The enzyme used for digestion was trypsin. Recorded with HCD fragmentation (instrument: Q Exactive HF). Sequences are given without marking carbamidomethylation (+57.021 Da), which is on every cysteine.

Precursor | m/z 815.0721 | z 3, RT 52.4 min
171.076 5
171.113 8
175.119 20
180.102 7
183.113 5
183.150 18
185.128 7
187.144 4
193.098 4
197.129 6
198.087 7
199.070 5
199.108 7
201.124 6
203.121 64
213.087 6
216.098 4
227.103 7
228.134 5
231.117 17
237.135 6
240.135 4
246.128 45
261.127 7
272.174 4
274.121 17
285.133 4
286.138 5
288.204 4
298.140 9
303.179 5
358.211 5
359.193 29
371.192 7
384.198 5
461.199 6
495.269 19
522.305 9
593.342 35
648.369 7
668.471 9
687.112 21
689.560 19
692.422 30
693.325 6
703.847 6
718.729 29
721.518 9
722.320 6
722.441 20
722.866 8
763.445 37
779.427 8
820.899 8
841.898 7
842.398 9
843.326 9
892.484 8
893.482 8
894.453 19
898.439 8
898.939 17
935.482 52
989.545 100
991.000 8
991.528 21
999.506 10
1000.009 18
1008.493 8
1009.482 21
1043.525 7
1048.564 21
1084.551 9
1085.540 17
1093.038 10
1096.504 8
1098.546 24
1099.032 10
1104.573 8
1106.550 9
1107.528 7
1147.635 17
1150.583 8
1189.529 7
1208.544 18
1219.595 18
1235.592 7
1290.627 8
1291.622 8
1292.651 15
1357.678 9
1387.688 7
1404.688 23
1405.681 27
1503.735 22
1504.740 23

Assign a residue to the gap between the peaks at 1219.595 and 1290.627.
The two peaks differ by 71.032; this matches alanine (A), residue mass 71.037.

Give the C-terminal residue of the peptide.
Arginine, i.e. R.

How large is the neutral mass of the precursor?
2442.194 Da, obtained as 3 × (m/z − 1.00728).

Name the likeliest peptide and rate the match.
MVQSPIFHVNADDPEAVAFVTR 0.99

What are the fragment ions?
y1 at 175.12, a2 at 203.12, b2 at 231.12, int PEA at 298.14, y3-NH3 at 358.21, int EAVA at 371.19, y9²⁺ at 495.27, y4 at 522.31, y5 at 593.34, y6 at 692.42, y7 at 763.45, y15²⁺ at 820.90, y8 at 892.48, y8 iso1 at 893.48, y16²⁺ at 894.45, y9 at 989.55, y18-NH3²⁺ at 991.00, y18²⁺ at 999.51, y18²⁺ iso1 at 1000.01, y20-NH3²⁺ at 1098.55, y10 at 1104.57, y11 at 1219.60, y12 at 1290.63, y12 iso1 at 1291.62, y13 at 1404.69, y13 iso1 at 1405.68, y14 at 1503.74, y14 iso1 at 1504.74

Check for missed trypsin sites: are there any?
None.

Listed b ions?
b2.